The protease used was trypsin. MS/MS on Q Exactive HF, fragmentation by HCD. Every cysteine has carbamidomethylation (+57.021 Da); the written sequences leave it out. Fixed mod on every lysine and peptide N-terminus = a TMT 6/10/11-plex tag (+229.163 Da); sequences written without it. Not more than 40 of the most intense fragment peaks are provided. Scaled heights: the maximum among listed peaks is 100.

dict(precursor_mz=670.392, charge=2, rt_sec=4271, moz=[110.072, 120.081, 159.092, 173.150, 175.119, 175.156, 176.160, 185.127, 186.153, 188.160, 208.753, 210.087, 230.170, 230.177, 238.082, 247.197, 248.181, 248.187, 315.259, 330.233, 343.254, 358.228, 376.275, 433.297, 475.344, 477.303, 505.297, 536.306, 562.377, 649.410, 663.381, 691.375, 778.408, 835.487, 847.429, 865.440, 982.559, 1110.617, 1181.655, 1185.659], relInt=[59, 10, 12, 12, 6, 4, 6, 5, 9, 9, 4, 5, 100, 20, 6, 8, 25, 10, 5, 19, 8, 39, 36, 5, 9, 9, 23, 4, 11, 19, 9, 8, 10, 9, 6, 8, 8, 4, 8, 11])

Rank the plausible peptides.
QFWSSVK
Match probability: 99%
Could also be: none

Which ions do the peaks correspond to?
376.28: y1 +K, 475.34: y2 +V, 562.38: y3 +S, 649.41: y4 +S, 835.49: y5 +W, 982.56: y6 +F, 358.23: b1 +Q, 505.30: b2 +F, 691.38: b3 +W, 778.41: b4 +S, 865.44: b5 +S, 847.43: b5-H2O, 330.23: a1, 477.30: a2, 663.38: a3, 120.08: F immonium, 159.09: W immonium, 230.17: tag ion

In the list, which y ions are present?
y1, y2, y3, y4, y5 and y6.

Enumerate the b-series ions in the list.
b1, b2, b3, b4 and b5.

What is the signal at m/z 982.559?
Assignment for m/z 982.559: y6, i.e. the last 6 residues (FWSSVK), charge 1+.